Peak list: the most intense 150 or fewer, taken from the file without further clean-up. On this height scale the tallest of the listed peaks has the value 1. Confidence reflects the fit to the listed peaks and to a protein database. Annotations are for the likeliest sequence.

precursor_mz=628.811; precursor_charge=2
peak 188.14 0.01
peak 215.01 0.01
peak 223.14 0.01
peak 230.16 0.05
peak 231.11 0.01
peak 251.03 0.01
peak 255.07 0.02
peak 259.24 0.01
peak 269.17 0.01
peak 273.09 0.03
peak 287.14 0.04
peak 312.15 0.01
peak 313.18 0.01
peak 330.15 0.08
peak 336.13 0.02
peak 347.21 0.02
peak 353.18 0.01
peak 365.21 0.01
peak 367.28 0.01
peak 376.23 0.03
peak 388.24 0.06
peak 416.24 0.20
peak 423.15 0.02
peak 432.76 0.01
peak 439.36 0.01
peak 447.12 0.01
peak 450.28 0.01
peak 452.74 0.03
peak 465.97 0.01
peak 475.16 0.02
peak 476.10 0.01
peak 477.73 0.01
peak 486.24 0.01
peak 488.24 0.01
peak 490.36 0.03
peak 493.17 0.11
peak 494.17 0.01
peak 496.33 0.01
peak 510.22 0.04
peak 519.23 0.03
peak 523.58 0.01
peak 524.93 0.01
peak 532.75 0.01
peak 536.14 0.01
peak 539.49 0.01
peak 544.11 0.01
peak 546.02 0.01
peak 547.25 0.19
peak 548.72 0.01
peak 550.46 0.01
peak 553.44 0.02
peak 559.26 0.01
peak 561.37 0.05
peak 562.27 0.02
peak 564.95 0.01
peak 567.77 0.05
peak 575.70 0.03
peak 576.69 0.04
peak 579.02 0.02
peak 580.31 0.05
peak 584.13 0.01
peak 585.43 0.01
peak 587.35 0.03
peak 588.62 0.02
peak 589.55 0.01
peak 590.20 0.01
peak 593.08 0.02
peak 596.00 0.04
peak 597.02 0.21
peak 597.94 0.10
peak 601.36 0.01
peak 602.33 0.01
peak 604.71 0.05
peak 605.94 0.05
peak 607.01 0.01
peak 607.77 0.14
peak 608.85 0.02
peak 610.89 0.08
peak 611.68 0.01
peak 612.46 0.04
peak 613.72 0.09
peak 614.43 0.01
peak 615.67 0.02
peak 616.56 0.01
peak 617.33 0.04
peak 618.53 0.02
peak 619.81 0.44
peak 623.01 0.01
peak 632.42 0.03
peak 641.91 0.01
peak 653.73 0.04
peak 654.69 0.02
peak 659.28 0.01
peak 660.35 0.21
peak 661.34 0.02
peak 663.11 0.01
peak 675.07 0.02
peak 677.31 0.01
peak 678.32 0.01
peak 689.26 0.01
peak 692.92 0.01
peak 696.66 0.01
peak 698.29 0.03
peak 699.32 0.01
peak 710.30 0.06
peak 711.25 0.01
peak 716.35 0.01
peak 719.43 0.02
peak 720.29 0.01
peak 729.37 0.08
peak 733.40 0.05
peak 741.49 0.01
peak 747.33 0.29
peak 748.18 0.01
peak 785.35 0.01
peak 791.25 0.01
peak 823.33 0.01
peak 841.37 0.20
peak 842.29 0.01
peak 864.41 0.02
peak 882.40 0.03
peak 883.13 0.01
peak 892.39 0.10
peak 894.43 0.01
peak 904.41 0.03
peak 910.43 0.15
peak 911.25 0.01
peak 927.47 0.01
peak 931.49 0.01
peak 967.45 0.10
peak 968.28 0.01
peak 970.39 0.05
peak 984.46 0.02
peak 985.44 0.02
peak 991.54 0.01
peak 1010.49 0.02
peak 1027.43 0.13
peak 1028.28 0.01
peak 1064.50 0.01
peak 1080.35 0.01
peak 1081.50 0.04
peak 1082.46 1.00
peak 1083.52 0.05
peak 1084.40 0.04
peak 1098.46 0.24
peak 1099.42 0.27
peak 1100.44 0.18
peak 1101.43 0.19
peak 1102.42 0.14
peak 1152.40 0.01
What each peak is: 273.09 = y(2)-17, 287.14 = b(1), 330.15 = y(3)-17, 388.24 = a(2), 416.24 = b(2), 493.17 = y(4)-17, 494.17 = y(4)-17+i, 510.22 = y(4), 519.23 = a(3), 547.25 = b(3), 580.31 = y(5)-17, 619.81 = parent-18^2, 632.42 = a(4), 660.35 = b(4), 661.34 = b(4)+i, 710.30 = y(6), 711.25 = y(6)+i, 719.43 = a(5), 729.37 = b(5)-18, 747.33 = b(5), 748.18 = b(5)+i, 841.37 = y(7), 842.29 = y(7)+i, 882.40 = a(6), 892.39 = b(6)-18, 910.43 = b(6), 911.25 = b(6)+i, 967.45 = b(7), 968.28 = b(7)+i, 970.39 = y(8), 1082.46 = b(8), 1083.52 = b(8)+i
Match: (tmt)-GEMLSYGDR
Estimated probability: 99%
Mods: a TMT 6/10/11-plex tag on the N-terminus
Elemental formula: C50[13C]4H86N13[15N]O18S
Calculated mass: 1255.6070 Da
Share of listed intensity explained: 51%
Cleavages seen: 8 of 8
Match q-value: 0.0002
Taxon: Homo sapiens
Neutral mass: 1255.607 Da
Order taken from the database: none

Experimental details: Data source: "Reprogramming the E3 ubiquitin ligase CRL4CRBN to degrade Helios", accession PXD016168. This sample is of Homo sapiens origin. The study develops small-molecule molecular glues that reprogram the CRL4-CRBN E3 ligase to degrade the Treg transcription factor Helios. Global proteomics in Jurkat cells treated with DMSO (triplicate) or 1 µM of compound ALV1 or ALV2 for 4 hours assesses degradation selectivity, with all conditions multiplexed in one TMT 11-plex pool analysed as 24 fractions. Recorded for this sample: run type: fraction series; strain: Jurkat; material: cells; health: T-cell acute lymphoblastic leukemia cell line; time: 4 hours; tmt channels: vehicle (DMSO) x3, ALV1 1 µM, ALV2 1 µM; fraction: 5. Enzymatic digestion was performed using trypsin. How were the spectra acquired? On Orbitrap Fusion Lumos, using CID. MS2 resolution: low (0.5 m/z tolerance).